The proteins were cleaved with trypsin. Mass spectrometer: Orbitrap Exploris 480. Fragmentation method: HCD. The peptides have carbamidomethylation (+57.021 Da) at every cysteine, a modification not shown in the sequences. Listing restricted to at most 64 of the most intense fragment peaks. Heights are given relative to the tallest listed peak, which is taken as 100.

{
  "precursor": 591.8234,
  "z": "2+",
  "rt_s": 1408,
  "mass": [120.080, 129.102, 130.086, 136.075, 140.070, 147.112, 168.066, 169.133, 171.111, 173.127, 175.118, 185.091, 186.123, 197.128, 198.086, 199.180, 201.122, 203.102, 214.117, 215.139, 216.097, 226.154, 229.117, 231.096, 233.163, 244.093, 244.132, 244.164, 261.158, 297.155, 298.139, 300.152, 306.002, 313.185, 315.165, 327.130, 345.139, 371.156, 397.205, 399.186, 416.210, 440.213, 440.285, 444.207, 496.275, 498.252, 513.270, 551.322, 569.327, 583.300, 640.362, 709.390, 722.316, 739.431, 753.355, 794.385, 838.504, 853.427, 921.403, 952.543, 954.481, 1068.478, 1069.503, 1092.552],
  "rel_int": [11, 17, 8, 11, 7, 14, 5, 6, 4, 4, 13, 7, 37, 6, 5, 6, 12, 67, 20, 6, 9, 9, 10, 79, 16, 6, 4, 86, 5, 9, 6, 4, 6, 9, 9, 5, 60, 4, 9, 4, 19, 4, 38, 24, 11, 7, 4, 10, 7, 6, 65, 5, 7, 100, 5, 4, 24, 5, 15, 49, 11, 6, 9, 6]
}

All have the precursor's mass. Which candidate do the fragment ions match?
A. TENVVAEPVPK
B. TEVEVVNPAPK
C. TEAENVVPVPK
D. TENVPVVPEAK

Answer: A (TENVVAEPVPK). Ion matches (b and y): 11 for A, 5 for B, 5 for C and 7 for D.

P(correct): 0.99
Identified fragments:
mz,ion
129.102,y1-H2O
130.086,y1-NH3
147.112,y1
169.133,int PV-CO
171.111,int VA
186.123,int NV-CO
197.128,int PV
203.102,a2
214.117,int NV
216.097,int EN-CO
226.154,y2-H2O
231.096,b2
244.093,int EN
244.164,y2
298.139,int AEP
300.152,int VAE
313.185,int NVV
327.130,b3-H2O
345.139,b3
397.205,int VAEP
416.210,a4
440.285,y4
444.207,b4
551.322,y5-H2O
569.327,y5
583.300,precursor-NH3(2+)
640.362,y6
739.431,y7
838.504,y8
952.543,y9